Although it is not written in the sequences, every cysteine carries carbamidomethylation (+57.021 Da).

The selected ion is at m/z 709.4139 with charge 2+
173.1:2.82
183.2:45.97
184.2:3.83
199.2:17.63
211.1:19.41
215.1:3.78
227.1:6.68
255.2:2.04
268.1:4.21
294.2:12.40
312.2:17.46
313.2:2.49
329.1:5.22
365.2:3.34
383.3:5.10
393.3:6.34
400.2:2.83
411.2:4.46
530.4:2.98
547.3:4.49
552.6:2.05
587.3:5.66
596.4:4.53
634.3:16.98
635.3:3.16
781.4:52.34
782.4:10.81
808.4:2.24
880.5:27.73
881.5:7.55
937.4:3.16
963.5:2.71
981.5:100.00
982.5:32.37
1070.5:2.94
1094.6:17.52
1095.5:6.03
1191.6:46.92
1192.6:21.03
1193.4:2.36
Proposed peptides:
1. IIPITVFSFAGPR [0.99]
Modifications: none
Molecular formula: C69H108N16O16
Share of listed intensity explained: 78%
From protein: Fungal lipase-type domain-containing protein (LOC101245616, A0A3Q7IYE8)
Protein positions: 314-326
Neutral mass: 1416.813 Da
Stretches of unproven order: G11-R13
Ion assignments:
  329.1 y3 +GPR
  400.2 y4 +A
  547.3 y5 +F
  634.3 y6 +S
  781.4 y7 +F
  880.5 y8 +V
  981.5 y9 +T
  1094.6 y10 +I
  1191.6 y11 +P
  596.4 y11(2+)
  227.1 b2 +II
  255.2 y2-NH3
  312.2 y3-NH3
  383.3 y4-NH3
  530.4 y5-NH3
  963.5 y9-H2O
  587.3 y11-H2O(2+)
  199.2 a2
  635.3 y6 iso1
  782.4 y7 iso1
  881.5 y8 iso1
  982.5 y9 iso1
  1095.5 y10 iso1
  1192.6 y11 iso1

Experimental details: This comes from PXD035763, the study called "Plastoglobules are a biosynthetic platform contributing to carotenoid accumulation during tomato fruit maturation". The sample was prepared from Solanum lycopersicum. Plastoglobules were isolated from chloroplasts of mature green tomato fruit and chromoplasts of ripe red fruit. Their proteomes were compared to test whether chromoplast plastoglobules act as a carotenoid biosynthesis platform. Two independent biological replicates were analysed per plastid type. Sample conditions: strain: Micro-Tom; material: fruit plastoglobules. The protein sample was treated with trypsin for digestion. The measurements were made on Orbitrap Exploris 480. Low-resolution MS/MS; allow 0.5 m/z on fragment masses.